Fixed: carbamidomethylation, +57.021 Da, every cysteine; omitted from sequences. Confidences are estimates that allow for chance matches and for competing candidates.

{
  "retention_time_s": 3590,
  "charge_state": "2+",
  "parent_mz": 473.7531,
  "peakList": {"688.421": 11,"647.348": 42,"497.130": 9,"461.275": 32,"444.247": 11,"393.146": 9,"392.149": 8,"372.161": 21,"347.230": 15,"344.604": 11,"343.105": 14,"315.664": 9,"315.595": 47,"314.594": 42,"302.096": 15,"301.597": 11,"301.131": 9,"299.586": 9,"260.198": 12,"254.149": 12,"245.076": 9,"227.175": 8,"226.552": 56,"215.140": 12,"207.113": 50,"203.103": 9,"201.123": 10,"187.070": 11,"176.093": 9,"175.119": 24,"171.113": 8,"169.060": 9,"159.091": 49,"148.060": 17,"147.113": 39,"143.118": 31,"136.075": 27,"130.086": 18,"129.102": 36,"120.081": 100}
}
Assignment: EGIWNSLK (near certain, 99%)
PTMs: none; Formula: C43H67N11O13; Calculated mass: 945.4920 Da; Mass error: -0.4 ppm; Share of listed intensity explained: 32%; Backbone bonds with an ion: 6 of 7; Observed mass: 945.492 Da; Residues the ladder does not order: E1-G2
Fragment annotation: 129.102: y1-H2O, 130.086: y1-NH3, 147.113: y1, 159.091: immonium W, 169.060: b2-H2O, 187.070: b2, 260.198: y2, 315.664: y5-NH3++, 347.230: y3, 444.247: y4-NH3, 461.275: y4, 647.348: y5

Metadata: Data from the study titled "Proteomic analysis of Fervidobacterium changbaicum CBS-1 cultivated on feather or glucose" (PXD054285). The sample comes from Fervidobacterium changbaicum. Conditions of this sample: strain: CBS-1; genome: CP026721. The peptides result from digestion with trypsin. The instrument used was Orbitrap Exploris 480.